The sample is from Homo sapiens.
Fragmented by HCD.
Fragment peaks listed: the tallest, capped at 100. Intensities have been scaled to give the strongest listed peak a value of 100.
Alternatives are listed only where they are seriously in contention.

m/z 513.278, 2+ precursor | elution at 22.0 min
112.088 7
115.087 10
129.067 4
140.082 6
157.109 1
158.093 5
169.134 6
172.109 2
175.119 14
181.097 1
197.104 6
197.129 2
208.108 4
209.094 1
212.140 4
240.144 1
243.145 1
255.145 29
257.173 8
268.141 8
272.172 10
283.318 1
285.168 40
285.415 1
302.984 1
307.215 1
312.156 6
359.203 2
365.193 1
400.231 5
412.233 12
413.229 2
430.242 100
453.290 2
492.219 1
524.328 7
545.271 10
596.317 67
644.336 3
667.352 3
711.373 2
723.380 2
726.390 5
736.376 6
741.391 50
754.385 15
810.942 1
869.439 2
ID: AGRPVDASPR
Reliability: 0.99
Molecular formula: C42H72N16O14
Explained intensity: 87%
Bonds covered: 8 of 9
Measured neutral mass: 1024.541 Da
Residues the ladder does not order: A1-G2
Peak annotations: 112.088 (imm. R-NH3); 129.067 (b2); 157.109 (y1-H2O); 158.093 (y1-NH3); 169.134 (int(PV-CO)); 175.119 (y1); 197.129 (int(PV)); 255.145 (y2-NH3); 257.173 (a3); 268.141 (b3-NH3); 272.172 (y2); 285.168 (b3); 312.156 (int(PVD)); 359.203 (y3); 365.193 (b4-NH3); 412.233 (y4-H2O); 430.242 (y4); 545.271 (y5); 596.317 (b6); 644.336 (y6); 667.352 (b7); 723.380 (y7-H2O); 726.390 (a8); 736.376 (b8-H2O); 741.391 (y7); 754.385 (b8)